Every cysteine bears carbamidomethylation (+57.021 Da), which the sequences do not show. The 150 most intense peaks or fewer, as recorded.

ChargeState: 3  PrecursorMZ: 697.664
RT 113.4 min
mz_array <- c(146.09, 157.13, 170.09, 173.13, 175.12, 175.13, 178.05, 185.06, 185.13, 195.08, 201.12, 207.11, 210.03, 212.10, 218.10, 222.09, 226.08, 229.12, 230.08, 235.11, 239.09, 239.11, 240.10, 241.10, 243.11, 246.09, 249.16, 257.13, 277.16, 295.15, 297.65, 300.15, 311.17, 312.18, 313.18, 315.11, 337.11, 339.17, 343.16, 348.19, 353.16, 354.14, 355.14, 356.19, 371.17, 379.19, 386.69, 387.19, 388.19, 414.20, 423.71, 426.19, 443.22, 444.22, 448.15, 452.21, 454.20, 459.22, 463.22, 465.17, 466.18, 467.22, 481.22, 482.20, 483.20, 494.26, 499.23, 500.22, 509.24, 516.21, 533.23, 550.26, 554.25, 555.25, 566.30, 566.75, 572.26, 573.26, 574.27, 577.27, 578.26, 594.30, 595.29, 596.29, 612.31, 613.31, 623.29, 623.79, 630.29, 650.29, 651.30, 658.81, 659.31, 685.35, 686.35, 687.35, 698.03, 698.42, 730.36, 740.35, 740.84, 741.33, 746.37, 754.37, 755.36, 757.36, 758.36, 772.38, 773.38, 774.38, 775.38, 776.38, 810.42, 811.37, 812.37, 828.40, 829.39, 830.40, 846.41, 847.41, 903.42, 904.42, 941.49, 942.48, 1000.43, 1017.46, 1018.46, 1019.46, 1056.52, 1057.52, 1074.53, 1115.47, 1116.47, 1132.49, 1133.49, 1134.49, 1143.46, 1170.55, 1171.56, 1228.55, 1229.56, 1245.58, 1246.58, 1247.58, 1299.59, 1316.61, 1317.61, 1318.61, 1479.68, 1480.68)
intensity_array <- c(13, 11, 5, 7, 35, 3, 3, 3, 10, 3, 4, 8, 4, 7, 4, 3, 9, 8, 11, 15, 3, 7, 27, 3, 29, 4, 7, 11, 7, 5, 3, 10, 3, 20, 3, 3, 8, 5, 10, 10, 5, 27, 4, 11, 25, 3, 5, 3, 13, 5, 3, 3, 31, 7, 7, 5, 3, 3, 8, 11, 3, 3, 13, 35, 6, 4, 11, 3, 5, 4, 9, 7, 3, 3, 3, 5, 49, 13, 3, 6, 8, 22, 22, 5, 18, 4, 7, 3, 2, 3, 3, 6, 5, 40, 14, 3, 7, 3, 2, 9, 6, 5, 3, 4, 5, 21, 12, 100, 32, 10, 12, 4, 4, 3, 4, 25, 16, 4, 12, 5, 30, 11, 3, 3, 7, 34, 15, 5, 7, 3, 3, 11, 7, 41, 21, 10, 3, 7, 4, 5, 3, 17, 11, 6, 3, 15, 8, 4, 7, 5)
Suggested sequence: QQNQLYALDNMSIEMHR
Assignment confidence: 0.99
Also possible: none
Modified residues: none
Molecular formula: C87H139N27O29S2
Intensity explained: 84%
Backbone bonds with an ion: 15 of 16
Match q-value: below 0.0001
Source protein: Mitochondrial ribosomal protein S18 (LtaPh_3623400, A0A640KWC9)
Taxon: Leishmania tarentolae
Measured neutral mass: 2089.970 Da
Residues whose order the peaks leave open: none
Fragment matches: int(AL-28) 157.13, int(SI-28) 173.13, y1 175.12, int(AL) 185.13, int(SI) 201.12, int(YA-28) 207.11, int(NM-28) 218.10, int(LD) 229.12, int(DN) 230.08, int(YA) 235.11, b2-18 239.11, b2-17 240.10, b2-17 M+1 241.10, int(QN) 243.11, int(NM) 246.09, int(LY-28) 249.16, b2 257.13, int(LY) 277.16, y2-17 295.15, int(ALD) 300.15, y2 312.18, y2 M+1 313.18, int(LDN) 343.16, int(LYA) 348.19, b3-18 353.16, b3-17 354.14, b3-17 M+1 355.14, int(NQL) 356.19, b3 371.17, y6^2 386.69, y6^2 M+1 387.19, int(ALDN) 414.20, y3-17 426.19, y3 443.22, y3 M+1 444.22, y7^2 452.21, int(YALD) 463.22, b4-18 481.22, b4-17 482.20, b4-17 M+1 483.20, b4 499.23, y8-18^2 500.22, y8^2 509.24, y4-18 554.25, y9^2 566.75, y4 572.26, y4 M+1 573.26, y4 M+2 574.27, b5-18 594.30, b5-17 595.29, b5-17 M+1 596.29, b5 612.31, b5 M+1 613.31, y10^2 623.29, y10^2 M+1 623.79, y11-17^2 650.29, y11^2 658.81, y11^2 M+1 659.31, y5 685.35, y5 M+1 686.35, y5 M+2 687.35, y12^2 740.35, y12^2 M+1 740.84, y6-18 754.37, y6-17 755.36, b6-18 757.36, b6-17 758.36, y6 772.38, y6 M+1 773.38, y6 M+2 774.38, b6 775.38, b6 M+1 776.38, b7-18 828.40, b7 846.41, b7 M+1 847.41, y7 903.42, y7 M+1 904.42, b8-18 941.49, b8-17 942.48, y8-17 1000.43, y8 1017.46, y8 M+1 1018.46, y8 M+2 1019.46, b9-18 1056.52, b9-18 M+1 1057.52, y9-17 1115.47, y9-17 M+1 1116.47, y9 1132.49, y9 M+1 1133.49, y9 M+2 1134.49, b10-18 1170.55, b10-18 M+1 1171.56, y10-17 1228.55, y10-17 M+1 1229.56, y10 1245.58, y10 M+1 1246.58, y10 M+2 1247.58, y11-17 1299.59, y11 1316.61, y11 M+1 1317.61, y11 M+2 1318.61, y12 1479.68, y12 M+1 1480.68

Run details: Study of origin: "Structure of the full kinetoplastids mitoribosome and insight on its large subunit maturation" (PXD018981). The study covers Leishmania tarentolae and Trypanosoma cruzi cruzi. Digestion of the proteins employed trypsin. Spectra from Q Exactive.